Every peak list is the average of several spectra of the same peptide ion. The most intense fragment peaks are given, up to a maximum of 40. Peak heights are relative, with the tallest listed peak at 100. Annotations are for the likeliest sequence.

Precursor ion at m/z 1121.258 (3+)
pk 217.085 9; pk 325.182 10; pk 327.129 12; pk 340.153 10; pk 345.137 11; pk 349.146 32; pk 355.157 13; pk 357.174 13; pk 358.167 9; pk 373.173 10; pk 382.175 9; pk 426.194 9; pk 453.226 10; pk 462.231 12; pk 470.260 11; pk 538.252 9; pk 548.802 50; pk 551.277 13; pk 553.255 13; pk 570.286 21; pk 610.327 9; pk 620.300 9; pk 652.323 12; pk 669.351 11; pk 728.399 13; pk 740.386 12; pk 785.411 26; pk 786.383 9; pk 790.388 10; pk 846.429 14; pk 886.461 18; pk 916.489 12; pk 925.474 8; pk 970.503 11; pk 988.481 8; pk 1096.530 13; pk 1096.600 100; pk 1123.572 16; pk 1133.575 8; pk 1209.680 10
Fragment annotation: y7+ (728.399), y8+ (785.411), y9+ (886.461), y11+ (1096.600), y11++ (548.802), y12+ (1209.680), b6+ (570.286), b7+ (669.351), b8+ (740.386), b10+ (925.474), b6-NH3+ (553.255), b7-NH3+ (652.323), internal-DTQ-H2O (327.129), internal-DTQ (345.137), internal-AEAT (373.173)
ID: GDLGNIVANAEGIAEATIVDTQIPLTGPNSVVGR, 90%
Formula: C144H241N41O51 | Intensity explained: 53% | Backbone bonds with an ion: 9 of 33

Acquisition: The sample was taken from Zea mays. Fragmentation | CID.